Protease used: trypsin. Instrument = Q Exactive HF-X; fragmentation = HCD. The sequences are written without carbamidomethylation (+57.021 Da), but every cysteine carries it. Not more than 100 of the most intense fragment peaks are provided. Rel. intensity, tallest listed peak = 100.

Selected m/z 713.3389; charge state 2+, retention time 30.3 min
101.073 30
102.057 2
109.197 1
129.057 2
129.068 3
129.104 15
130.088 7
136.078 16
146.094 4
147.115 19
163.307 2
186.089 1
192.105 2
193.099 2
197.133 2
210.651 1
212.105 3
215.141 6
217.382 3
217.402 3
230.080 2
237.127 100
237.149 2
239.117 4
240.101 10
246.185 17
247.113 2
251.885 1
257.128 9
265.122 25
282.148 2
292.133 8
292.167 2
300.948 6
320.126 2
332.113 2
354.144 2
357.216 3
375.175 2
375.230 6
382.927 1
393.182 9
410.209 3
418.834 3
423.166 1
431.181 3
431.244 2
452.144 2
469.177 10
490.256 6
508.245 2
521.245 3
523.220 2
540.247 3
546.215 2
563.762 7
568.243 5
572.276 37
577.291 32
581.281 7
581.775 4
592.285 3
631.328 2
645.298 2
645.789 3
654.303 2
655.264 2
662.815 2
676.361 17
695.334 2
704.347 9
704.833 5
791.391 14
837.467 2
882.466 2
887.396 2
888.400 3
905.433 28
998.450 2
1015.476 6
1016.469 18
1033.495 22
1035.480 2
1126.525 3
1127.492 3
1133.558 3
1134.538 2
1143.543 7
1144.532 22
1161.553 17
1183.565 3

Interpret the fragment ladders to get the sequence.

The neutral mass is 1424.663 Da for the 2+ precursor at m/z 713.3389.

The y ions, taken from the C-terminus, build up from water plus a proton (19.018):
y1 147.115: +128.097 = K
y2 246.185: +99.070 = V
y3 375.230: +129.045 = E
y4 490.256: +115.026 = D
y5 577.291: +87.035 = S
y6 676.361: +99.070 = V
y7 791.391: +115.030 = D
y8 905.433: +114.042 = N
y9 1033.495: +128.062 = Q
y10 1161.553: +128.058 = Q
MH+ exceeds the last y ion by 264.12, corresponding to a gap, perhaps T + Y

Starting from a proton (1.007), the b series reads from the N-terminus:
b2 265.122: +264.115 = a gap, perhaps T + Y
b3 393.182: +128.060 = Q
b4 521.245: +128.063 = Q

These singly charged ions give only part of the sequence: {264.115}QQNDVSDEVK.

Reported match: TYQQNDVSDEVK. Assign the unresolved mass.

TY accounts for the 264.115 gap (calc. 264.111).
The whole peptide comes to 1424.642 Da, against 1424.663 measured.

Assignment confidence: confident
Explained peaks:
Imm-Q 101.07
Imm-E 102.06
y1-18 129.10
y1-17 130.09
Imm-Y 136.08
y1 147.12
internal-ND 230.08
a2 237.13
y2 246.19
b2-18 247.11
internal-QQ 257.13
b2 265.12
internal-YQ 292.13
internal-SDE 332.11
y3-18 357.22
b3-18 375.18
y3 375.23
b3 393.18
internal-VSDE 431.18
y4 490.26
y9-18^2 508.25
b4 521.25
y10-18^2 572.28
y5 577.29
y10^2 581.28
y11-17^2 654.30
y11^2 662.82
y6 676.36
y7 791.39
y8-17 888.40
y8 905.43
y9-18 1015.48
y9-17 1016.47
y9 1033.50
y10-18 1143.54
y10-17 1144.53
y10 1161.55